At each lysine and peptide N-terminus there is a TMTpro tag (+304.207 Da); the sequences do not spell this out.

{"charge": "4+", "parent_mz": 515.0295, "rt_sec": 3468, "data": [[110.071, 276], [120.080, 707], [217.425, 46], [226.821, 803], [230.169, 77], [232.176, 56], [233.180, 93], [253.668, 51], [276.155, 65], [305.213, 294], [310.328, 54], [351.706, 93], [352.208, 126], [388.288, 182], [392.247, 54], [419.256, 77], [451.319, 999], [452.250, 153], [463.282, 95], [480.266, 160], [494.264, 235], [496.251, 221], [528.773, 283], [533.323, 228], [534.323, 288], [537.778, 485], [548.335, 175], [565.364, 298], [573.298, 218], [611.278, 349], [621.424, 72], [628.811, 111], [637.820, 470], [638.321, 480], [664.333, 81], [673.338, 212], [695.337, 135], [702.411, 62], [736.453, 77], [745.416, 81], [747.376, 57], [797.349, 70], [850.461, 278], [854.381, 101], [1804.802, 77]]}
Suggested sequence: IDGPYHSAEAFNK
Match confidence: high, 99%
Chemical formula: C81[13C]14H143N19[15N]4O27
Bonds covered: 9 of 12
Organism: Bdellovibrio bacteriovorus
Order not fixed by the main ion series: I1-D2, G3-Y5
Peaks accounted for: 451.319 is y1; 120.080 is imm F; 537.778 is b7(2+); 638.321 is b9(2+) isotope; 637.820 is b9(2+); 565.364 is y2; 305.213 is intact tag; 528.773 is b7-18(2+); 850.461 is b5; 110.071 is imm H; 494.264 is b6(2+); 533.323 is b2; 573.298 is b8(2+); 673.338 is b10(2+); 548.335 is y2-17; 628.811 is b9-18(2+); 664.333 is b10-18(2+)
Looks chimeric with: SAAASGWDFSSR (3+), giving 463.282 is b2; 496.251 is y4; 534.323 is b3; 611.278 is y5; 854.381 is y7

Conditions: The specimen is from Bdellovibrio bacteriovorus HD100. Proteolysis: trypsin. Instrument used: Orbitrap Fusion Lumos.